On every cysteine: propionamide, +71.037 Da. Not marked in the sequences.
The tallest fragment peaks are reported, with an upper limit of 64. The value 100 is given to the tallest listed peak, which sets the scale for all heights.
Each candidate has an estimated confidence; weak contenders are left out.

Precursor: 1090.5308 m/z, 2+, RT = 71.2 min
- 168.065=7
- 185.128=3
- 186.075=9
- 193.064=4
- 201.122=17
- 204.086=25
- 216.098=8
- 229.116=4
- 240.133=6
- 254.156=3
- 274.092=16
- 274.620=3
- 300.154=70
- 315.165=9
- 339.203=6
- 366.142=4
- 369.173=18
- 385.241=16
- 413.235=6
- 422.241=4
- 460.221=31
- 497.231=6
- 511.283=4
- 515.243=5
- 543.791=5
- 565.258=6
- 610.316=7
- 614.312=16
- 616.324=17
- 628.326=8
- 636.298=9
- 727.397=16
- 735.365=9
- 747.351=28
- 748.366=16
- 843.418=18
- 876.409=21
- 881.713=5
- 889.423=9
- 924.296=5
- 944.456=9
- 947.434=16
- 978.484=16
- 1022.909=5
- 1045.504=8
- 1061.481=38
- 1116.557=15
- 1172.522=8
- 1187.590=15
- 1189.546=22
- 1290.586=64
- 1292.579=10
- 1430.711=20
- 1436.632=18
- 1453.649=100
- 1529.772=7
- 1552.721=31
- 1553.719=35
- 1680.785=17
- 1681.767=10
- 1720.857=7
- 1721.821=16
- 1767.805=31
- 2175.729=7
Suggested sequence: IADISQVYTQNAEMRPLGC
ID confidence: 0.99
Monoisotopic mass: 2179.0402 Da
Precursor error: +3.2 ppm
Backbone bonds with an ion: 15 of 18
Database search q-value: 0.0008
From protein: Proteasome subunit alpha type-6 (PSMA6, P60900)
Observed mass: 2179.047 Da
Cleavage: one end was not made by the enzyme
Residues whose order the peaks leave open: I1-A2, P16-G18
Marked peaks:
- 168.065=7 = ?
- 185.128=3 = b2
- 186.075=9 = ?
- 193.064=4 = y1
- 201.122=17 = int(IS)
- 204.086=25 = ?
- 216.098=8 = int(SQ)
- 229.116=4 = int(DI)
- 240.133=6 = ?
- 254.156=3 = ?
- 274.092=16 = ?
- 274.620=3 = ?
- 300.154=70 = b3
- 315.165=9 = int(SQV)
- 339.203=6 = ?
- 366.142=4 = ?
- 369.173=18 = ?
- 385.241=16 = a4
- 413.235=6 = b4
- 422.241=4 = ?
- 460.221=31 = y4
- 497.231=6 = ?
- 511.283=4 = ?
- 515.243=5 = ?
- 543.791=5 = ?
- 565.258=6 = ?
- 610.316=7 = b6-H2O
- 614.312=16 = ?
- 616.324=17 = y5
- 628.326=8 = b6
- 636.298=9 = ?
- 727.397=16 = b7
- 735.365=9 = ?
- 747.351=28 = y6
- 748.366=16 = ?
- 843.418=18 = ?
- 876.409=21 = y7
- 881.713=5 = ?
- 889.423=9 = ?
- 924.296=5 = ?
- 944.456=9 = ?
- 947.434=16 = y8
- 978.484=16 = ?
- 1022.909=5 = ?
- 1045.504=8 = ?
- 1061.481=38 = y9
- 1116.557=15 = ?
- 1172.522=8 = y10-NH3
- 1187.590=15 = ?
- 1189.546=22 = y10
- 1290.586=64 = y11
- 1292.579=10 = ?
- 1430.711=20 = ?
- 1436.632=18 = y12-NH3
- 1453.649=100 = y12
- 1529.772=7 = ?
- 1552.721=31 = y13
- 1553.719=35 = y13 iso1
- 1680.785=17 = y14
- 1681.767=10 = ?
- 1720.857=7 = ?
- 1721.821=16 = ?
- 1767.805=31 = y15
- 2175.729=7 = ?

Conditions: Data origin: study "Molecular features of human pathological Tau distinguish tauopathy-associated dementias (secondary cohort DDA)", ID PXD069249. organism=Homo sapiens. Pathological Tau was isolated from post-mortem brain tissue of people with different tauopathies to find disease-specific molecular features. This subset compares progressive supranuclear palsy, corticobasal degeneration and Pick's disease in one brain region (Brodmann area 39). Recorded for this sample: material: brain tissue, Brodmann area 39; extract: sarkosyl-insoluble fraction; clinical group: Pick's disease. Enzymatic digestion was performed using trypsin. Spectra were acquired by HCD fragmentation; the instrument was Q Exactive HF.